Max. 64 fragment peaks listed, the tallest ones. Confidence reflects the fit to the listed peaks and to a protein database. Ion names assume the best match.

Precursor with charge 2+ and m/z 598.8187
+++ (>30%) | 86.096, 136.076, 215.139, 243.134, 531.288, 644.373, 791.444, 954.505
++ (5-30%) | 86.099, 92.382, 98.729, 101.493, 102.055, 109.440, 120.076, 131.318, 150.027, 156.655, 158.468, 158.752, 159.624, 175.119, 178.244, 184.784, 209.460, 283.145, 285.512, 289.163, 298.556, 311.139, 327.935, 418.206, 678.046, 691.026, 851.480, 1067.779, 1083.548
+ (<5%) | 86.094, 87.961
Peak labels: 175.119 is y1; 289.163 is y2; 418.206 is y3; 531.288 is y4; 644.373 is y5; 791.444 is y6; 954.505 is y7; 1083.548 is y8; 243.134 is b2; 215.139 is a2; 283.145 is int YF-CO; 311.139 is int YF; 86.096 is L/I immonium; 102.055 is E immonium; 136.076 is Y immonium
Assignment: LEYFILENR
Confidence in the match: high, 99%
Competing matches: none close
Modifications: none
Formula: C56H85N13O16
Monoisotopic mass: 1195.6237 Da
Precursor error: -0.7 ppm
Matched intensity: 75%
Bonds covered: 8 of 8
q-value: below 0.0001
Neutral mass: 1195.623 Da

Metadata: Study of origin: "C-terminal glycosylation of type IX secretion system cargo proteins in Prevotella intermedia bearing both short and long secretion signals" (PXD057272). This sample is of Prevotella intermedia ATCC 25611 = DSM 20706 origin. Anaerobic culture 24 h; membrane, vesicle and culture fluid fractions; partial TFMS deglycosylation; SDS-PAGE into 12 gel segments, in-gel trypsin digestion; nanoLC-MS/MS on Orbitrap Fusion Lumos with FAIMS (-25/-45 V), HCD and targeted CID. Conditions of this sample: strain: ATCC 25611; medium: brain-heart infusion and tryptic soy broth with hemin, vitamin K and cysteine; time: 24 h growth. Proteins were cut into peptides with trypsin. Acquisition was done on Orbitrap Fusion Lumos.